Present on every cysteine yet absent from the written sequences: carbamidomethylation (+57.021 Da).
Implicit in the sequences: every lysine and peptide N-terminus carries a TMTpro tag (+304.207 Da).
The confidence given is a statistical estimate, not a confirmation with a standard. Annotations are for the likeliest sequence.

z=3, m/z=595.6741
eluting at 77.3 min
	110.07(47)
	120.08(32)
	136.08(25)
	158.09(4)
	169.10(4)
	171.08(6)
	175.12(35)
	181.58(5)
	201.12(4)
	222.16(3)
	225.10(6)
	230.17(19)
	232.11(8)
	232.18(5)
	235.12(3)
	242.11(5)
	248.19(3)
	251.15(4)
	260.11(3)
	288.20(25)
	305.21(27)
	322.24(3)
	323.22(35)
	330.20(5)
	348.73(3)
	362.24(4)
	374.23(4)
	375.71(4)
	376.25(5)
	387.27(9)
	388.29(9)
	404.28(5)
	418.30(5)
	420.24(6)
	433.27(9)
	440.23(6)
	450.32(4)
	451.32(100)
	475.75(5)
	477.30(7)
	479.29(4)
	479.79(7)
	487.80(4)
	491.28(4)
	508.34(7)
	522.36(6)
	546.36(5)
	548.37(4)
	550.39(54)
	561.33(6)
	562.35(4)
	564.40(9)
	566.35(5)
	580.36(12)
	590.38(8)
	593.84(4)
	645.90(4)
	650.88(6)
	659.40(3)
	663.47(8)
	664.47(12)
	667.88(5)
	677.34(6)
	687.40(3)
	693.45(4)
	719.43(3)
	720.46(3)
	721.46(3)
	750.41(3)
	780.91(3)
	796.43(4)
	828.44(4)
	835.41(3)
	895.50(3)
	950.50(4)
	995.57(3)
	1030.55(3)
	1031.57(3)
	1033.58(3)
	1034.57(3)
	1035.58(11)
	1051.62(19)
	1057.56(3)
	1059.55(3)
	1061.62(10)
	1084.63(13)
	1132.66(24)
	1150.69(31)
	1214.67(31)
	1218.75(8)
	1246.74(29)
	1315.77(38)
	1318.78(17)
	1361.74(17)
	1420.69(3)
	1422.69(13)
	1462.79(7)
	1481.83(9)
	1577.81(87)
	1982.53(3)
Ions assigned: 451.32 is y1 +K, 580.36 is y2 +E, 693.45 is y3 +L, 376.25 is b1 +A, 477.30 is b2 +T, 590.38 is b3 +I, 750.41 is b4 +C, 950.50 is b6 +EA, 562.35 is y2-H2O, 374.23 is y4-NH3^2+, 305.21 is tag ion
ID: ATICEAAALEK (prob. 90%)
PTMs: only the fixed ones; Chemical formula: C65[13C]14H135N15[15N]4O24S; Theoretical neutral mass: 1783.9999 Da; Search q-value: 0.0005; Protein match: Palmitoyltransferase ZDHHC18 (Zdhhc18, Q5Y5T2); Protein positions: 145-155; Species: Mus musculus; Precursor neutral mass: 1784.000 Da; Order not shown by the fragments: E5-A6

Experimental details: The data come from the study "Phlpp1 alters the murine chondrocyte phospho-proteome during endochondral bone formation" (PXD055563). Material from Mus musculus was analysed. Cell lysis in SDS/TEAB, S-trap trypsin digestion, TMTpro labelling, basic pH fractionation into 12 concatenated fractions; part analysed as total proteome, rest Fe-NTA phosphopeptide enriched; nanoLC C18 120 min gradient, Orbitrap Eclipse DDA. Experimental condition: material: chondrocytes; extract: total protein (unenriched); fraction: 02. Enzymatic digestion was performed using trypsin.